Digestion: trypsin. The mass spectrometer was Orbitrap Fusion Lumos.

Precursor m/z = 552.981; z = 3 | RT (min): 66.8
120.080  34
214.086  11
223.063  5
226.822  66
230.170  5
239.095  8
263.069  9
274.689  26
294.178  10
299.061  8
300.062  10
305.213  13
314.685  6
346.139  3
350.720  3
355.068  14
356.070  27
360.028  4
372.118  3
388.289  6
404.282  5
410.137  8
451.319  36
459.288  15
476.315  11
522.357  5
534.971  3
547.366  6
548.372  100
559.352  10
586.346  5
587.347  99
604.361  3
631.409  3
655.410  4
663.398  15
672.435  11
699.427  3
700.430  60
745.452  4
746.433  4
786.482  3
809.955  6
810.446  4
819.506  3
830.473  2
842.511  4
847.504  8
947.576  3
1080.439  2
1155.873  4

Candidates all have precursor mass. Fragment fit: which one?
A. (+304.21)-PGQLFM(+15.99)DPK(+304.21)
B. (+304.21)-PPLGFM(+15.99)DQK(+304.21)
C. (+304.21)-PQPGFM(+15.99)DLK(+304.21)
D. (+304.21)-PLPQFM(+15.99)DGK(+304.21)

A; (+304.21)-PGQLFM(+15.99)DPK(+304.21). The matched b and y ions number 8 for A, 1 for B, 1 for C and 1 for D.

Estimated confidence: firm, 99%
Interpreted peaks: 120.080 -> imm. F, 263.069 -> M(+15.99)D internal, 274.689 -> y2²⁺, 305.213 -> tag ion, 410.137 -> FM(+15.99)D internal, 451.319 -> y1, 459.288 -> b2, 548.372 -> y2, 559.352 -> a3, 587.347 -> b3, 663.398 -> y3, 672.435 -> a4, 700.430 -> b4, 746.433 -> y4-CH4SO, 819.506 -> a5, 830.473 -> b5-NH3, 847.504 -> b5